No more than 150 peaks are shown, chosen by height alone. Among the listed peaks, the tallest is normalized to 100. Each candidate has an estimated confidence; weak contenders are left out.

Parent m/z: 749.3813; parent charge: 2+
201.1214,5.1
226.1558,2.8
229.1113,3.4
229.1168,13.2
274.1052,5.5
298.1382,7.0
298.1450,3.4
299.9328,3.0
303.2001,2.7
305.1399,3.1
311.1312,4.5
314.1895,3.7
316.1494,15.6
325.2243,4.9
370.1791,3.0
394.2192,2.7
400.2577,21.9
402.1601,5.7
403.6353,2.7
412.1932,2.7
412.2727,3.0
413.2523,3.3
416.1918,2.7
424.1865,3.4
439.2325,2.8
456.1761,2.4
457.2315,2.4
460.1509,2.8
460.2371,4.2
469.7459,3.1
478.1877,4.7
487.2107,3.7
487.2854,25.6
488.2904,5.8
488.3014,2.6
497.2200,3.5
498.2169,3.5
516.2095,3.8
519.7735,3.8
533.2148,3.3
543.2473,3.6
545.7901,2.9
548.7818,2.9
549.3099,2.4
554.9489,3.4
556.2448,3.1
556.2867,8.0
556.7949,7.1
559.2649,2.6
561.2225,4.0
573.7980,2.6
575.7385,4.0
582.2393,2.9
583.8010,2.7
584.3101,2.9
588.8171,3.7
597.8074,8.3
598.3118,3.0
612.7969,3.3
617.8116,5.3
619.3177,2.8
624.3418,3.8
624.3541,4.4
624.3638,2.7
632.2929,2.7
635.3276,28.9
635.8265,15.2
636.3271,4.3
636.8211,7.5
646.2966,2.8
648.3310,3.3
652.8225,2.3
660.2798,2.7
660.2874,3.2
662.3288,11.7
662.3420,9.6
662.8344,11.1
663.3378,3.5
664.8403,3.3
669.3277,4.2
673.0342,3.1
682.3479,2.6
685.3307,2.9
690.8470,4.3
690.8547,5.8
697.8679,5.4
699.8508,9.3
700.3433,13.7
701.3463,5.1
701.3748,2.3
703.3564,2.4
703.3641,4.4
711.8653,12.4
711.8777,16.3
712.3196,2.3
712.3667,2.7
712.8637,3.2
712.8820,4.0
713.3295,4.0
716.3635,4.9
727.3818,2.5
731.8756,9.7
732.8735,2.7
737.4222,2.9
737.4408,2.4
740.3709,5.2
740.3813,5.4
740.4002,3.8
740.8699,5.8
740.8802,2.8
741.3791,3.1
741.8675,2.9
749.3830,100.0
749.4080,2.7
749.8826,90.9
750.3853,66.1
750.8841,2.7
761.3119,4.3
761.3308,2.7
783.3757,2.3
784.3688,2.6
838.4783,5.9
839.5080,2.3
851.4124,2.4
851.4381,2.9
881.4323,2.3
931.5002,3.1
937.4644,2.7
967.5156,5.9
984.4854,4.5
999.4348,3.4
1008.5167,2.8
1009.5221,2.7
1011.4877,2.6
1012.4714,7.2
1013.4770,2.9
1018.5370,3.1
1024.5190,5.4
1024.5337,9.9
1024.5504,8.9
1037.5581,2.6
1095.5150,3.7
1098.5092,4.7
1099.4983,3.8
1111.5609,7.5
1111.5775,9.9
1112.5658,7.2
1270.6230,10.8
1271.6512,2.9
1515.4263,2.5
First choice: VESASGETLHSPKVG, probability 0.99
Mods: none | Chemical formula: C63H104N18O24 | Error: +0.6 ppm | Matched intensity: 55% | Bonds covered: 14 of 14 | Source protein: Alpha-2-HS-glycoprotein (Ahsg, P29699) | Residues: 310-324 | Species: Mus musculus | Precursor neutral mass: 1496.748 Da
Annotation:
m/z 749.3830: precursor++
m/z 749.8826: precursor++ M+1
m/z 750.3853: precursor++ M+2
m/z 635.3276: y13++
m/z 487.2854: y5
m/z 400.2577: y4
m/z 316.1494: b3
m/z 635.8265: y13++ M+1
m/z 229.1168: b2
m/z 711.8653: b14++
m/z 662.3288: b13++
m/z 662.8344: b13++ M+1
m/z 1111.5775: y11
m/z 699.8508: y14++
m/z 1024.5504: y10
m/z 556.2867: y11++
m/z 298.1382: b3-H2O
m/z 838.4783: y8
m/z 967.5156: y9
m/z 488.2904: y5 M+1
m/z 740.8699: precursor-NH3++
m/z 274.1052: internal SGE
m/z 740.3709: precursor-H2O++
m/z 201.1214: a2
m/z 325.2243: internal PKV
m/z 1098.5092: b11
m/z 703.3641: b14-NH3++
m/z 636.3271: y13++ M+2
m/z 690.8470: y14-H2O++
m/z 624.3418: y6
m/z 663.3378: b13++ M+2
m/z 712.8637: b14++ M+2
m/z 737.4222: y7
m/z 660.2798: b7
m/z 750.8841: precursor++ M+3
m/z 303.2001: y3
m/z 712.3667: b14++ M+1
m/z 761.3308: b8
m/z 1011.4877: b10

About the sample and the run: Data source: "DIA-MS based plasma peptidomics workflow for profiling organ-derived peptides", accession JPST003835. The sample comes from Mus musculus. Sample details: material: plasma; extract: endogenous peptide extract. Digestion: none; peptides measured without protease treatment. MS used: timsTOF HT.